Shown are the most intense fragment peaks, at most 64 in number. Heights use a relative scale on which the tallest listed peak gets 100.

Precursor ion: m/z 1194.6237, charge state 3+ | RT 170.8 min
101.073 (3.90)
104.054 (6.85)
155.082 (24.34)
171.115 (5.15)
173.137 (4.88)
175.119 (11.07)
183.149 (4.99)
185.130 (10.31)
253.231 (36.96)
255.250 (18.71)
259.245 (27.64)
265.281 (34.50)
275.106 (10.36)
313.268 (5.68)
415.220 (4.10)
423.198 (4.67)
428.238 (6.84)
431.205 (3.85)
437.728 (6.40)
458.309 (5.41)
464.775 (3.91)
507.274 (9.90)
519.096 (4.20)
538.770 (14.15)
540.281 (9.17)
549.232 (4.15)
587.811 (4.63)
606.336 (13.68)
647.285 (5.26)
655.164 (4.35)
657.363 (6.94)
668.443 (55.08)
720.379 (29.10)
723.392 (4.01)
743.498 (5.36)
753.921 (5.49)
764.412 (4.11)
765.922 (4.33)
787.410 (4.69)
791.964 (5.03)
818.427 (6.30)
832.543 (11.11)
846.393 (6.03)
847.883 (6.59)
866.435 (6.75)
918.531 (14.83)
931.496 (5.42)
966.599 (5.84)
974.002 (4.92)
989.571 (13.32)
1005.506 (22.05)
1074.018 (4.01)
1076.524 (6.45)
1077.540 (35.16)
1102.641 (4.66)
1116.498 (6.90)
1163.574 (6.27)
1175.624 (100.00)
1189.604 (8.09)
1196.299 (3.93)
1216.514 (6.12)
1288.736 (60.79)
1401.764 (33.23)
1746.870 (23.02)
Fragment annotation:
| m/z | ion |
|---|---|
| 175.119 | y1 |
| 458.309 | y4 |
| 668.443 | y6 |
| 918.531 | y8 |
| 989.571 | y9 |
| 1102.641 | y10 |
| 818.427 | y15++ |
| 507.274 | b2 |
| 606.336 | b3 |
| 720.379 | b4 |
| 1005.506 | b7 |
| 1076.524 | b8 |
| 1175.624 | b9 |
| 1401.764 | b11 |
| 1746.870 | b15 |
| 765.922 | y14-H2O++ |
| 974.002 | y19-NH3++ |
| 155.082 | PG internal |
| 104.054 | immonium M |
First choice: [+304.2071]-DSVNPGMAVLLGC[+57.0215]GALSSTC[+57.0215]GQLASYPLALVR (prob. 0.90)
Formula: C148[13C]7H258N40[15N]2O48S3
Precursor error: +3.2 ppm
Explained intensity: 46%
Bonds covered: 15 of 31
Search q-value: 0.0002
Observed mass: 3580.849 Da
Order not fixed by the main ion series: D1-S2, P5-M7, G12-A15, L16-S17, S18-Q22, S25-Y26, P27-L28, A29-V31

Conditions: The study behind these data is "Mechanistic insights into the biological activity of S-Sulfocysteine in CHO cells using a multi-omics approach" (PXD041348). The specimen is from Cricetulus griseus. Sample details: run type: fraction series; strain: CHO-K1 GS; material: cells; extract: tryptic peptides, high pH reversed-phase fraction; fraction: fraction 4. The protease used was trypsin. Instrument = timsTOF Pro.